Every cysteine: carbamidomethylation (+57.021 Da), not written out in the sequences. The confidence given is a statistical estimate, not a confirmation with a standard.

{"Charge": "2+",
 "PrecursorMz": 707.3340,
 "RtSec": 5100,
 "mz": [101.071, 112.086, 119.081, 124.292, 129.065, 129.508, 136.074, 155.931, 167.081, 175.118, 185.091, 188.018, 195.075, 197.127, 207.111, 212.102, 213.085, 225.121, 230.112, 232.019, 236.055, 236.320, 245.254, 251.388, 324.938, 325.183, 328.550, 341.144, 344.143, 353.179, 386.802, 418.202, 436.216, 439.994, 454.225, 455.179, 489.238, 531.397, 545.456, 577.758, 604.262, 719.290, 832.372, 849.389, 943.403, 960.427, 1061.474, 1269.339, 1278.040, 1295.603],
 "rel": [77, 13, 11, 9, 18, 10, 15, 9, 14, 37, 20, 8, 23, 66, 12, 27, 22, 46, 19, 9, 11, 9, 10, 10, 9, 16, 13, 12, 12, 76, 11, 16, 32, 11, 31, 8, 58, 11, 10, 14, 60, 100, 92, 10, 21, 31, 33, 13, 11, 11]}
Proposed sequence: (-17.03)-QLQTQLDDANER - almost certain
Calculated mass: 1412.6532 Da
Matched intensity: 71%
Bond coverage: 9 of 11
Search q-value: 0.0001
From protein: BMA-MYO-3 (Bma-myo-3, A0A1P6BIP7)
Location: 1912-1923
Protein's organism: Brugia malayi
Ion assignments: y1 = 175.118, y3 = 418.202, y4 = 489.238, y5 = 604.262, y6 = 719.290, y7 = 832.372, y8 = 960.427, y9 = 1061.474, b2 = 225.121, b3 = 353.179, b4 = 454.225, y8-NH3 = 943.403, b2-H2O = 207.111, b4-H2O = 436.216, a2 = 197.127, a3 = 325.183, internal QT-H2O = 212.102, internal QT = 230.112, internal LDD = 344.143, imm. Q = 101.071, imm. R-NH3 = 112.086

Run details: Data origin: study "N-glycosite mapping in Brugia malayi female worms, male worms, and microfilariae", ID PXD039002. Sample: Brugia malayi. Conditions of this sample: material: whole worms; time: adult male; treatment: PNGase F deglycosylation in 18O water; extract: total tryptic peptides (no enrichment). The digesting enzyme was trypsin. Mass spectrometer: Q Exactive.